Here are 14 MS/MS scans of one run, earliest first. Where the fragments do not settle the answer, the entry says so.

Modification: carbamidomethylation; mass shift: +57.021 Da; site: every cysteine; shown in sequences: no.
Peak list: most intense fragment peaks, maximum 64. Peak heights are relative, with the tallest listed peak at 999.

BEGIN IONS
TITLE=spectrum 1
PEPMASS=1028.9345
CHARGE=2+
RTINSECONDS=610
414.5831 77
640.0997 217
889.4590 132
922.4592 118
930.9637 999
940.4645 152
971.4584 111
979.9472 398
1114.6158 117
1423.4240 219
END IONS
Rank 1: HASSS(ph)PES(ph)PKPAPAPGSHR
Match probability: 0.25
Competing matches: HAS(ph)SSPES(ph)PKPAPAPGSHR (0.10); HASS(ph)SPES(ph)PKPAPAPGSHR (0.10); HASS(ph)S(ph)PESPKPAPAPGSHR (0.05)
Peak annotations (best match): 889.4590 = y9, 979.9472 = parent-H3PO4 2+, 1114.6158 = y11

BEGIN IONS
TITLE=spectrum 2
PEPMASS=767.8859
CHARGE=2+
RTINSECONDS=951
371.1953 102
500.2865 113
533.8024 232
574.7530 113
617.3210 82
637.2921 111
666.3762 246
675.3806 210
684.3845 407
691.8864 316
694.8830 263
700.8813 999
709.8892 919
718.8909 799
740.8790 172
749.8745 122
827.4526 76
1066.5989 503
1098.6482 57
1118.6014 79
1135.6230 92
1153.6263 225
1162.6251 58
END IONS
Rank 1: S(ph)PVSTRPLPSASQK
Match probability: 0.55
Competing matches: SPVST(ph)RPLPSASQK (0.25); SPVS(ph)TRPLPSASQK (0.05)
Peak annotations (best match): 533.8024 = y10-H2O 2+, 617.3210 = y6, 675.3806 = y13-H2O 2+, 684.3845 = y13 2+, 718.8909 = parent-H3PO4 2+, 827.4526 = y8, 1066.5989 = y10-H2O, 1153.6263 = y11-H2O, 1162.6251 = b12-H3PO4

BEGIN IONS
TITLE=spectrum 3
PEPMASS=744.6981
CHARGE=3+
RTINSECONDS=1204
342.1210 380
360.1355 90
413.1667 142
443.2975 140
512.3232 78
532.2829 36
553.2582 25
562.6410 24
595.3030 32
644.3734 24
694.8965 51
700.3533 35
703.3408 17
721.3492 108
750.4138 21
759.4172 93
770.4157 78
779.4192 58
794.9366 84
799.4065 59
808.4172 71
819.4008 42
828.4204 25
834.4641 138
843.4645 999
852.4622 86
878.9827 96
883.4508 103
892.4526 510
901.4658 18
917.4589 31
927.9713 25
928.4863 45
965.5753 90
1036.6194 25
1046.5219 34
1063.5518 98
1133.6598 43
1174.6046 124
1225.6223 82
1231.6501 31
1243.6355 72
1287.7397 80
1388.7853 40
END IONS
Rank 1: (ac)-SETAPAETATPAPVEKS(ph)PAKK
Match probability: 0.90
Competing matches: none
Peak annotations: 360.1355 = b3, 413.1667 = b4-H2O, 443.2975 = y4, 512.3232 = y5-H3PO4, 532.2829 = y9 2+, 808.4172 = y15-H2O 2+, 852.4622 = y17-H3PO4 2+, 892.4526 = y17-H2O 2+, 901.4658 = y17 2+, 927.9713 = y18-H2O 2+, 965.5753 = y9-H3PO4, 1036.6194 = y10-H3PO4, 1046.5219 = y9-NH3, 1063.5518 = y9, 1133.6598 = y11-H3PO4, 1231.6501 = y11

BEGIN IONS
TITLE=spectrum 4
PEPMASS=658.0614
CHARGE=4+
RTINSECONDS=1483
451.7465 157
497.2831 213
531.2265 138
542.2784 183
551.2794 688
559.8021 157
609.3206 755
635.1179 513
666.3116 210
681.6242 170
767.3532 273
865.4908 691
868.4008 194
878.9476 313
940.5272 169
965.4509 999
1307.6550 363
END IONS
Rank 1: HSSS(ph)PLSPGGPTHLTKPTTTSSSER
Match probability: 0.35
Competing matches: HSSSPLS(ph)PGGPTHLTKPTTTSSSER (0.25); HS(ph)SSPLSPGGPTHLTKPTTTSSSER (0.20); HSS(ph)SPLSPGGPTHLTKPTTTSSSER (0.10)
Peak annotations (best match): 666.3116 = y6, 767.3532 = y7, 868.4008 = y8, 878.9476 = y17 2+, 965.4509 = y9

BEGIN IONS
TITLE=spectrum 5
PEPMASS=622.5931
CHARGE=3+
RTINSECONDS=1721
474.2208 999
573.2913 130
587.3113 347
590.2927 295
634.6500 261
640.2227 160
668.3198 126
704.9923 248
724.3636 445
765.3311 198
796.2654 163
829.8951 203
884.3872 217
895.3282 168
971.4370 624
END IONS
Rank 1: THS(ph)FENVSCHLPDSR
Match probability: 0.65
Competing matches: T(ph)HSFENVSCHLPDSR (0.25)
Peak annotations (best match): 474.2208 = y4, 587.3113 = y5, 640.2227 = b10 2+, 724.3636 = y6, 765.3311 = y13-H3PO4 2+, 796.2654 = b6, 884.3872 = y7, 895.3282 = b7, 971.4370 = y8

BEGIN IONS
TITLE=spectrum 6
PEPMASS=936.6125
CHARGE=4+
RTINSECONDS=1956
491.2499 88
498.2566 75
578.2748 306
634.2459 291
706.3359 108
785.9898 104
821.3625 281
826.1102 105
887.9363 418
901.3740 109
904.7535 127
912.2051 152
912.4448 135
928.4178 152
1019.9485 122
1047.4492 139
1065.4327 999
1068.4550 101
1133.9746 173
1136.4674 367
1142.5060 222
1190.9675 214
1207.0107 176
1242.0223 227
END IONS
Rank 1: FKPHPS(ph)NMMSKLS(ph)SEDEEEDEAEDDQSEASGK
Match probability: 0.10
Competing matches: FKPHPSNMMS(ph)KLS(ph)SEDEEEDEAEDDQSEASGK (0.10); FKPHPS(ph)NMMSKLSS(ph)EDEEEDEAEDDQSEASGK (0.10); FKPHPSNMMSKLS(ph)S(ph)EDEEEDEAEDDQSEASGK (0.10)
Peak annotations (best match): 491.2499 = y5, 578.2748 = y6, 706.3359 = y7, 821.3625 = y8, 1065.4327 = y10, 1136.4674 = y11, 1190.9675 = b20-H3PO4 2+

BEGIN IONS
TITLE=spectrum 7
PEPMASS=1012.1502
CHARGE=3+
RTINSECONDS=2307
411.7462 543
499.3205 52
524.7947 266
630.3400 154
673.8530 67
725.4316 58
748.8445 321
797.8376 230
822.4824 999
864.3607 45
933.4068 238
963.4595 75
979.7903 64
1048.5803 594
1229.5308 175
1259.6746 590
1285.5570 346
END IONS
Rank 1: ASLGTGTAS(ph)PRTSLEVS(ph)PNPEPPEKPVR
Match probability: 0.15
Competing matches: AS(ph)LGTGTASPRTSLEVS(ph)PNPEPPEKPVR (0.05); AS(ph)LGTGTAS(ph)PRTSLEVSPNPEPPEKPVR (0.05)
Peak annotations (best match): 411.7462 = y7 2+, 524.7947 = y9 2+, 630.3400 = y11 2+, 725.4316 = y6, 822.4824 = y7, 1048.5803 = y9, 1259.6746 = y11

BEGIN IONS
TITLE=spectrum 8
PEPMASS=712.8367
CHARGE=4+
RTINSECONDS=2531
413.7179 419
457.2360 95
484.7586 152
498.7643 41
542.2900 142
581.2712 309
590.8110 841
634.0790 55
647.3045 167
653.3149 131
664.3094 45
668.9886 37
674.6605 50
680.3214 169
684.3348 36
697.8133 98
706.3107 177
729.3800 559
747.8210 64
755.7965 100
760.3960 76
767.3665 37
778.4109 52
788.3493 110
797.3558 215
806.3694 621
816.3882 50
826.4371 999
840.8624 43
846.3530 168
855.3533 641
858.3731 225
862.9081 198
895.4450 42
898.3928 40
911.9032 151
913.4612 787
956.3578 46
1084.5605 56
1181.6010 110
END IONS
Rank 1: LS(ph)PHAFKTESGEETDLISPPQEEVK
Match probability: 0.40
Competing matches: LSPHAFKTES(ph)GEETDLISPPQEEVK (0.10); LSPHAFKT(ph)ESGEETDLISPPQEEVK (0.05)
Peak annotations (best match): 413.7179 = y7 2+, 457.2360 = y8 2+, 729.3800 = y6, 806.3694 = b15-H3PO4 2+, 826.4371 = y7, 846.3530 = b15-H2O 2+, 855.3533 = b15 2+, 862.9081 = b16-H3PO4 2+, 895.4450 = y8-H2O, 911.9032 = b16 2+, 913.4612 = y8

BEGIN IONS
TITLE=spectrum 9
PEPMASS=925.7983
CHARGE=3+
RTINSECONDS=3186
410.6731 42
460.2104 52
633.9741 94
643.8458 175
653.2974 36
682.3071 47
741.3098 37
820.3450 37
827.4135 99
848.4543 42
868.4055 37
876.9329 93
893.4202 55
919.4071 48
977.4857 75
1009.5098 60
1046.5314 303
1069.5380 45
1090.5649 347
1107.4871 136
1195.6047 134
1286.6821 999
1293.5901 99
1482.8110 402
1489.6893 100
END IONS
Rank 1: RPSTSQTVST(ph)PAPVPVIESTEAIEAK
Match probability: 0.15
Competing matches: RPSTS(ph)QTVSTPAPVPVIESTEAIEAK (0.15); RPS(ph)TSQTVSTPAPVPVIESTEAIEAK (0.10); RPSTSQTVS(ph)TPAPVPVIESTEAIEAK (0.05)
Peak annotations (best match): 643.8458 = y12 2+, 977.4857 = y9, 1009.5098 = y19 2+, 1090.5649 = y10, 1107.4871 = b10-H2O, 1195.6047 = b12-H3PO4, 1286.6821 = y12, 1293.5901 = b12, 1482.8110 = y14, 1489.6893 = b14

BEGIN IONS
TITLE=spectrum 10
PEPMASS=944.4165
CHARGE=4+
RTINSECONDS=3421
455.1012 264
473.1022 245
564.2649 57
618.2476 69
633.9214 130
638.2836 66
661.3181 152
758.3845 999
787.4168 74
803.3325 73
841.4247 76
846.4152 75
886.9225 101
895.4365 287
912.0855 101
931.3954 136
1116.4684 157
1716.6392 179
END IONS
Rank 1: GQPGNAYDGAGQPSAAYLSMSQGAVANANST(ph)PPPYER
Match probability: 0.50
Competing matches: none
Peak annotations: 618.2476 = internal-PGNAYD, 758.3845 = y6, 803.3325 = b8, 841.4247 = y7-H3PO4, 931.3954 = b10, 1116.4684 = b12

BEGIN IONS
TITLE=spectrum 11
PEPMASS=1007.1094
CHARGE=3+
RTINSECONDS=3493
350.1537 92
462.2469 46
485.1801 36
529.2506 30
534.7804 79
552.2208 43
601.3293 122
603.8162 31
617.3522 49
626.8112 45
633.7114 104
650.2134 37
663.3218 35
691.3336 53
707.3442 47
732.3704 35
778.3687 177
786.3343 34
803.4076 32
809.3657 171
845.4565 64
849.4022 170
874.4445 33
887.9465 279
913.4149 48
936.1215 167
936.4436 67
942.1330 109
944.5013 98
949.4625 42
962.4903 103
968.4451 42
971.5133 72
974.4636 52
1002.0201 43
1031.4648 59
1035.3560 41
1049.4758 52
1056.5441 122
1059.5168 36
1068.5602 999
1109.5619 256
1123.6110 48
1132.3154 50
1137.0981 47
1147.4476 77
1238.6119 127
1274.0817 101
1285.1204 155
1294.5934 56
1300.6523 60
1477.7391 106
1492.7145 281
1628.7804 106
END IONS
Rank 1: HVMS(ph)DS(ph)SLDLPTVSGQHPPAADIEDLK
Match probability: 0.45
Competing matches: HVMS(ph)DSS(ph)LDLPTVSGQHPPAADIEDLK (0.30); HVMSDS(ph)S(ph)LDLPTVSGQHPPAADIEDLK (0.10)
Peak annotations (best match): 534.7804 = y10 2+, 552.2208 = b5-H3PO4, 617.3522 = y5, 650.2134 = b5, 732.3704 = y6, 803.4076 = y7, 874.4445 = y8, 887.9465 = y17 2+, 944.5013 = y18 2+, 971.5133 = y9, 974.4636 = parent-H3PO4 3+, 1002.0201 = y19 2+, 1068.5602 = y10, 1147.4476 = b10-H3PO4, 1274.0817 = b24-H3PO4 2+, 1477.7391 = y14

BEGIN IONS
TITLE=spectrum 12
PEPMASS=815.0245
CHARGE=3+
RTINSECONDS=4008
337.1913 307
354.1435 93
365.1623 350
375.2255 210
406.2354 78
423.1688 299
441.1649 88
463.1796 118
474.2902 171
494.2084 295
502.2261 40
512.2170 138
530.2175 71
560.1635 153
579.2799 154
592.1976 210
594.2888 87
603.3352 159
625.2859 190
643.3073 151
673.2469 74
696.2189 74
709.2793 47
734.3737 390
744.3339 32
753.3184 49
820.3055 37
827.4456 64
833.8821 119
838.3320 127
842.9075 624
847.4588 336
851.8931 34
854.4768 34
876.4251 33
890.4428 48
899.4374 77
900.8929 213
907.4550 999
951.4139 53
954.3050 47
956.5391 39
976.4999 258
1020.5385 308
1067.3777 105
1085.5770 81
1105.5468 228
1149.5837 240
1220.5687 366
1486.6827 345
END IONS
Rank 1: EQNSALPTS(ph)SQDEELMEVVEK
Match probability: 0.55
Competing matches: EQNSALPT(ph)SSQDEELMEVVEK (0.25); EQNSALPTSS(ph)QDEELMEVVEK (0.15)
Peak annotations (best match): 354.1435 = b3-H2O, 375.2255 = y3, 441.1649 = b4-H2O, 474.2902 = y4, 502.2261 = a5, 512.2170 = b5-H2O, 530.2175 = b5, 603.3352 = y5, 625.2859 = b6-H2O, 643.3073 = b6, 696.2189 = internal-PTS(ph)SQD, 734.3737 = y6, 847.4588 = y7, 851.8931 = y15-H3PO4 2+, 900.8929 = y15 2+, 976.4999 = y8, 1105.5468 = y9, 1220.5687 = y10

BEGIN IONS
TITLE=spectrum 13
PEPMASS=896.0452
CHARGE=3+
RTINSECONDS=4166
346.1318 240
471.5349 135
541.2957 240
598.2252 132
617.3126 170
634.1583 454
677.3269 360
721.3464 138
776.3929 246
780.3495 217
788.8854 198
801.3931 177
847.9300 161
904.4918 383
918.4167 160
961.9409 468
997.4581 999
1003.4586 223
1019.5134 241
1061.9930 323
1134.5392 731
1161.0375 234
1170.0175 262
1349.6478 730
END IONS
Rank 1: SYSFEAS(ph)EEDLDVDDKVEELMR
Match probability: 0.35
Competing matches: S(ph)YSFEASEEDLDVDDKVEELMR (0.25); SYS(ph)FEASEEDLDVDDKVEELMR (0.20); SY(ph)SFEASEEDLDVDDKVEELMR (0.05)
Peak annotations (best match): 617.3126 = y10 2+, 677.3269 = y5, 776.3929 = y6, 788.8854 = y13 2+, 904.4918 = y7, 1019.5134 = y8, 1134.5392 = y9

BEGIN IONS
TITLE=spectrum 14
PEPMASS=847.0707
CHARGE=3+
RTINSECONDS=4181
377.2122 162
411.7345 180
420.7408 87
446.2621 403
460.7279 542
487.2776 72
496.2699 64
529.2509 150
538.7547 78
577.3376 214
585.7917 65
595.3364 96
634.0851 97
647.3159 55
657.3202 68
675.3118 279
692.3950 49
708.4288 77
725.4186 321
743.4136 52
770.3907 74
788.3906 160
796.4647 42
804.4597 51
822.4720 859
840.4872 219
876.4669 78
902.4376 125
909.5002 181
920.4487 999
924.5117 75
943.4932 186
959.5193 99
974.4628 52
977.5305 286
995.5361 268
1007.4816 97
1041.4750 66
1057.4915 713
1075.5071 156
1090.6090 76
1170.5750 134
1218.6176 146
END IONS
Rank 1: T(ph)PSPLVLEGTIEQSSPPLS(ph)PTTK
Match probability: 0.65
Competing matches: TPS(ph)PLVLEGTIEQSSPPLS(ph)PTTK (0.20)
Peak annotations (best match): 446.2621 = y4, 460.7279 = y8 2+, 538.7547 = y10-H2O 2+, 577.3376 = b6-H3PO4, 647.3159 = a6, 675.3118 = b6, 725.4186 = y7-H3PO4, 770.3907 = b7-H2O, 788.3906 = b7, 822.4720 = y8-H3PO4, 902.4376 = y8-H2O, 909.5002 = y9-H3PO4, 920.4487 = y8, 974.4628 = b9, 977.5305 = b10-H3PO4, 1007.4816 = y9, 1057.4915 = b10-H2O, 1075.5071 = b10, 1090.6090 = b11-H3PO4, 1170.5750 = b11-H2O

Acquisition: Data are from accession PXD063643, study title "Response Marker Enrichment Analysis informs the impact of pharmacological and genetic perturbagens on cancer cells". Sample: Homo sapiens. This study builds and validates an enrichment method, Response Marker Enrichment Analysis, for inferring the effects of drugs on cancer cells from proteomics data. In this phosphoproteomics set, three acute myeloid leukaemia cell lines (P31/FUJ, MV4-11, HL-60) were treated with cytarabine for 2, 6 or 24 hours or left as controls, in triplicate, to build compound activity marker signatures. Sample conditions: strain: MV4-11; material: acute myeloid leukaemia cell line cells; health: acute myeloid leukaemia; treatment: cytarabine; dose: 2 µM; time: 24 h; extract: phosphopeptide enrichment (TiO2). Enzyme used for proteolysis: trypsin. Data were collected on Q Exactive.